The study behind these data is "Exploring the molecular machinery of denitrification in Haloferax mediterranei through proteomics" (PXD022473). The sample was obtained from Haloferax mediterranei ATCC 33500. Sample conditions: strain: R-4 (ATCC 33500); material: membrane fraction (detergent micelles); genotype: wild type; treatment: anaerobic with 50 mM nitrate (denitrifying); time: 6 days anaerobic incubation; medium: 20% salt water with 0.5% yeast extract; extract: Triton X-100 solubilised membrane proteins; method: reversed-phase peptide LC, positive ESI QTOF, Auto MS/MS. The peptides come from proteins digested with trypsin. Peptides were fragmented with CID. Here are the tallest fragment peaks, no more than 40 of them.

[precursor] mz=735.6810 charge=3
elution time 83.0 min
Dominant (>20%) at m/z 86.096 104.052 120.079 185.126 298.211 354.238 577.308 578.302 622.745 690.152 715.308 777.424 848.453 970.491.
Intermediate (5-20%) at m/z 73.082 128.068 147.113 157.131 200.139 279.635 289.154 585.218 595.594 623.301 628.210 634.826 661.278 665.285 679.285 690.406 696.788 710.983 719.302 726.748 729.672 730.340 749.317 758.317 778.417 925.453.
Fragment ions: {"y5": 577.308, "y5^2": 289.154, "y7": 777.424, "y8": 848.453, "b12^2": 622.745, "b13^2": 679.285, "b15^2": 758.317, "b15-H2O^2": 749.317, "precursor-H2O^3": 729.672, "int(LA-CO)": 157.131, "int(LA)": 185.126, "immonium L/I": 86.096, "immonium M": 104.052, "immonium F": 120.079}
Best hit: DGGPRPDSTMDDLASLPSAFR [very likely, 90%]
Mods: none | Monoisotopic mass: 2204.0168 Da | Error: +2.0 ppm | Bonds covered: 5 of 20 | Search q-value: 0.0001 | Source protein: Acetyl-CoA acetyltransferase (yqeF, I3RAB8) | Neutral mass: 2204.021 Da